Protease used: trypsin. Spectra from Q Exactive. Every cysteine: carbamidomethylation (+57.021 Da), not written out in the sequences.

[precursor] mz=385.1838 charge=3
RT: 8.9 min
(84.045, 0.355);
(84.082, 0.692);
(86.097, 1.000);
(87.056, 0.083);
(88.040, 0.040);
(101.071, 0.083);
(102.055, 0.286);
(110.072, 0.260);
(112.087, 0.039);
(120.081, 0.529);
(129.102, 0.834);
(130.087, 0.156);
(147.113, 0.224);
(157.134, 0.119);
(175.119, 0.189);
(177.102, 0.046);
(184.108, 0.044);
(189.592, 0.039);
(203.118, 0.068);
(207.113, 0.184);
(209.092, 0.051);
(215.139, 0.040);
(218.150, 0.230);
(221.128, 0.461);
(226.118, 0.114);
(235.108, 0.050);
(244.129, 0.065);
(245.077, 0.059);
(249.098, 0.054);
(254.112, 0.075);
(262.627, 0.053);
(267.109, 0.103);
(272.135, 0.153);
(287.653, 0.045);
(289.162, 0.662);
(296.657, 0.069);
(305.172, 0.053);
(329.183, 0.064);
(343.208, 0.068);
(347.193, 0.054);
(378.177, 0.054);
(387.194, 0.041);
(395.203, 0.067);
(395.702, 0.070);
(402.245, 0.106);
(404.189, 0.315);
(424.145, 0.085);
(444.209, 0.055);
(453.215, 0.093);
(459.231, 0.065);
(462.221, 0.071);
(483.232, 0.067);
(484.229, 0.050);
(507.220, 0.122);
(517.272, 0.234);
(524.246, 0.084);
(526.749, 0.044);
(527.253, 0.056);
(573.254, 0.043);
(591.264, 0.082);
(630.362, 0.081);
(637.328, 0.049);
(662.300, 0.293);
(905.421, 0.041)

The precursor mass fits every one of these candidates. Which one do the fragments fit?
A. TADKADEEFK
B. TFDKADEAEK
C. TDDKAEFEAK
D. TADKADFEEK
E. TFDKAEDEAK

Selected: E, TFDKAEDEAK.

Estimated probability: 0.99
Ions assigned:
84.045	Imm-E-H2O
84.082	Imm-K-NH3
88.040	Imm-D
102.055	Imm-E
120.081	Imm-F
129.102	y_1-H2O
130.087	y_1-NH3
147.113	y_1
218.150	y_2
221.128	a_2
329.183	y_3-H2O
347.193	y_3
395.702	y_7^2
444.209	y_4-H2O
453.215	y_8^2
462.221	y_4
526.749	y_9^2
527.253	y_9^2 iso1
573.254	y_5-H2O
591.264	y_5
662.300	y_6
905.421	y_8